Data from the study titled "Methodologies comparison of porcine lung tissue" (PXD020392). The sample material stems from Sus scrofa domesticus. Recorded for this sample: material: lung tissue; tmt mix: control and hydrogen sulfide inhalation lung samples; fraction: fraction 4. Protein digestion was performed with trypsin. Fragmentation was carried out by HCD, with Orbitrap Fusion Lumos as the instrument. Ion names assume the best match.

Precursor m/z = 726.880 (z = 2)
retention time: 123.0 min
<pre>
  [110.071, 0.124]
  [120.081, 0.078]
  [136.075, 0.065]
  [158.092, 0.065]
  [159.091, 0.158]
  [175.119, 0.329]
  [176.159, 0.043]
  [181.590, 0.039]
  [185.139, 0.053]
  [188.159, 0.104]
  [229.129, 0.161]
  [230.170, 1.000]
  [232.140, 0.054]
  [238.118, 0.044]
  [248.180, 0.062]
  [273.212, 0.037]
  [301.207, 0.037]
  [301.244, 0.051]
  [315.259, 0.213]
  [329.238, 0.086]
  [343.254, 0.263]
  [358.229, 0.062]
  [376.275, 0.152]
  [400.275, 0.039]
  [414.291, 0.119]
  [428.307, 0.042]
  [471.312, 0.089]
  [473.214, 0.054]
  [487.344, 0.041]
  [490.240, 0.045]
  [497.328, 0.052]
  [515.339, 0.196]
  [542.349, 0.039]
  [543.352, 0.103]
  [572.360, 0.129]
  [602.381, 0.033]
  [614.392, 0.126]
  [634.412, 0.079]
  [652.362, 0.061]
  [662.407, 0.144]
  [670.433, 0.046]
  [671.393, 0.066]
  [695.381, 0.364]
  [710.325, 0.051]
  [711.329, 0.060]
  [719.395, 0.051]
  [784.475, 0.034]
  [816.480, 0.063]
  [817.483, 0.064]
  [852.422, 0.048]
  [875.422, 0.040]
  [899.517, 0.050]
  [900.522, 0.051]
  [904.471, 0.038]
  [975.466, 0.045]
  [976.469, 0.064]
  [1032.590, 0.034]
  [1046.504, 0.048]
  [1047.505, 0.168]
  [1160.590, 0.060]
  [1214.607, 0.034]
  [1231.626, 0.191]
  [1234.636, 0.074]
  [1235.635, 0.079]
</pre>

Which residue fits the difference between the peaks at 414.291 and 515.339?
gap=101.048; residue=threonine (T); residue mass=101.048

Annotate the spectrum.
- 175.119: y1 +R
- 490.240: y3 +WE
- 343.254: b1 +(tmt)-I
- 414.291: b2 +A
- 515.339: b3 +T
- 662.407: b4 +F
- 816.480: b6 +PG
- 158.092: y1-17
- 473.214: y3-17
- 975.466: y8-64
- 1046.504: y9-64
- 497.328: b3-18
- 899.517: b7-64
- 315.259: a1
- 487.344: a3
- 634.412: a4
- 120.081: imm. F
- 159.091: imm. W
- 230.170: tag ion
- 817.483: b6 iso1
- 900.522: b7-64 iso1

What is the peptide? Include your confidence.
(tmt)-IATFPGM(ox)WER
Reliability: secure, 99%

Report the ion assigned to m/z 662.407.
What appears at m/z 662.407 is b4, namely the first 4 residues (IATF), charge 1+.

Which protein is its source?
Kynurenine--oxoglutarate transaminase 3 (KYAT3, A0A8D1N135), residues 352 to 361 (other genes whose proteins hold it: 8).